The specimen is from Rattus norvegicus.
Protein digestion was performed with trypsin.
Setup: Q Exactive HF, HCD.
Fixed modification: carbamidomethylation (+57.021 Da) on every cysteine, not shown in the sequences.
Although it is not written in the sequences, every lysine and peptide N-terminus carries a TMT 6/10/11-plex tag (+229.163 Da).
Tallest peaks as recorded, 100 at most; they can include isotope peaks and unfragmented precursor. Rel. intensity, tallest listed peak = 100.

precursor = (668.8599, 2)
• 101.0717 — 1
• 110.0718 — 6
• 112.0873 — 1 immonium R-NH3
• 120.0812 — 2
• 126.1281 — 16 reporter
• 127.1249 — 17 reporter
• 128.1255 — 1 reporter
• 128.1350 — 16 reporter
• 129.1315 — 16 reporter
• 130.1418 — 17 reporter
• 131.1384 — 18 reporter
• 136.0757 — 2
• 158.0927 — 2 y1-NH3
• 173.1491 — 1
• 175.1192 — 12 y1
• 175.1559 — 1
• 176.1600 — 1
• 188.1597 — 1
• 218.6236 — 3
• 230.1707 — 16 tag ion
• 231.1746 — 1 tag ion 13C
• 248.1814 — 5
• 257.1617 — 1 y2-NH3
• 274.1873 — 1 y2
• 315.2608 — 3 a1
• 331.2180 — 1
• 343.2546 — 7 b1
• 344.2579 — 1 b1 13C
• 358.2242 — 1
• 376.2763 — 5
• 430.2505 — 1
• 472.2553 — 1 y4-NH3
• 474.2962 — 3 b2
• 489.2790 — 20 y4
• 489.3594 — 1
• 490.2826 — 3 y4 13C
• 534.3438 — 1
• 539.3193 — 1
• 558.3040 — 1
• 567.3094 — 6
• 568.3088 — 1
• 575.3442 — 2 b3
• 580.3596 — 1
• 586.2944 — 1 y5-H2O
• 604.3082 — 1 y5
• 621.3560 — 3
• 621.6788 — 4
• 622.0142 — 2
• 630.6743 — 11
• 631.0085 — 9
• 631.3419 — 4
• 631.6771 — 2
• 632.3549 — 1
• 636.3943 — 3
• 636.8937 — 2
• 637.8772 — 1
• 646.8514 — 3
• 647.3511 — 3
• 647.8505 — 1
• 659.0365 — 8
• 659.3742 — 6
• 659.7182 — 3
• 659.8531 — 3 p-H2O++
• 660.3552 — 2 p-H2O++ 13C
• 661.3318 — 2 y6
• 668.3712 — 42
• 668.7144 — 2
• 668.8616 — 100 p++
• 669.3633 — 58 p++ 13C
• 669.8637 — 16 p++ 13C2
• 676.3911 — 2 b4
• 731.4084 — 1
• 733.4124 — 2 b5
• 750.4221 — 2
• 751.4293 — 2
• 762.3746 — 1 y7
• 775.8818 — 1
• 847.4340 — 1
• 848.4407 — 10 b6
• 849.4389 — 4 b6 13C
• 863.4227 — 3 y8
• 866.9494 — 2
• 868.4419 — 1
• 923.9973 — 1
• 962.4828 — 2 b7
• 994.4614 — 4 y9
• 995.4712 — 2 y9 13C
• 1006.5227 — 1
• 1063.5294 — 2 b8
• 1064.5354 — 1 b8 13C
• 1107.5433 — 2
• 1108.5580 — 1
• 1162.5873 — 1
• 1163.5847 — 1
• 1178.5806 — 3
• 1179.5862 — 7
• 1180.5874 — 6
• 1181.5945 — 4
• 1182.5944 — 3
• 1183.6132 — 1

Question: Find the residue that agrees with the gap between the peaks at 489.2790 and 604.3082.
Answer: A residue mass of 115.0269, that of asparagine (N) with deamidation, matches the observed gap of 115.0292.

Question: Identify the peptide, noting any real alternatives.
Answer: LMTTGN[+0.9840]NTVR
Confidence: 0.99

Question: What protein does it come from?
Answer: Ubiquitin-conjugating enzyme E2 Z (Ube2z, Q3B7D1), residues 169 to 178.